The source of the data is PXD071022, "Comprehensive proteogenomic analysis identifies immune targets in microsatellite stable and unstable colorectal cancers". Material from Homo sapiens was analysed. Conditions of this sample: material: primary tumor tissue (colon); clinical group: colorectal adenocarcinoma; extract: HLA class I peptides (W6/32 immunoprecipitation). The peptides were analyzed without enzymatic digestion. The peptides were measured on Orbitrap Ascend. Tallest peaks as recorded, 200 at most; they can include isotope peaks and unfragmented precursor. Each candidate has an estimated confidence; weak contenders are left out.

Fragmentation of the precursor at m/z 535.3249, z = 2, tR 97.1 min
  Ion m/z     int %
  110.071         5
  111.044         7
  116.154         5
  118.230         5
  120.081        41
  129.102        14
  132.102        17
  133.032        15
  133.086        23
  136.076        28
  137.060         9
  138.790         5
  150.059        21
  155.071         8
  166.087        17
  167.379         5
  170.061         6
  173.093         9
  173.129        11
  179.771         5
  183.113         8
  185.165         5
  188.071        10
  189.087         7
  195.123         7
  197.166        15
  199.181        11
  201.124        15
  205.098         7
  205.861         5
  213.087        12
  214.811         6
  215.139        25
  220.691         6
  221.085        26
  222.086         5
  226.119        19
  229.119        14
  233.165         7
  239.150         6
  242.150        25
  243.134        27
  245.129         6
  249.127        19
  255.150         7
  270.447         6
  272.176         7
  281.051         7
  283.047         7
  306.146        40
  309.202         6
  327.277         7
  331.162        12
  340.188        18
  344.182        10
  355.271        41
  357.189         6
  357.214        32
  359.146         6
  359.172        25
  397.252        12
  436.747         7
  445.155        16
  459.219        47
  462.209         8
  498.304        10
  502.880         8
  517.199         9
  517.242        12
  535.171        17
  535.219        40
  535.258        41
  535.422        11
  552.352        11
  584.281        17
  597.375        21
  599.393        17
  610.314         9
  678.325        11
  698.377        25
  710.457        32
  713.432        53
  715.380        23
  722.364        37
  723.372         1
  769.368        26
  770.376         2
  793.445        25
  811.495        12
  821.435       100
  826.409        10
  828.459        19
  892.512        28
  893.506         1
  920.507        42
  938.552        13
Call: KLLPFNPQL [high]
Molecular formula: C52H84N12O12; Mass error: +1.9 ppm; Explained intensity: 24%; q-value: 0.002; Source protein: Endonuclease domain-containing 1 protein (ENDOD1, O94919); Protein positions: 256-264; Taxon: Homo sapiens; Stretches of unproven order: K1-L2, P4-F5, P7-Q8
Fragment ions:
- 120.081: immonium F
- 132.102: y1+
- 242.150: y2-H2O+
- 243.134: y2-NH3+
- 327.277: a3+
- 340.188: y3-NH3+
- 355.271: b3+
- 357.214: y3+
- 359.172: int. PFN
- 584.281: int. PFNPQ
- 599.393: b5+
- 713.432: b6+
- 715.380: y6+
- 828.459: y7+
- 938.552: b8+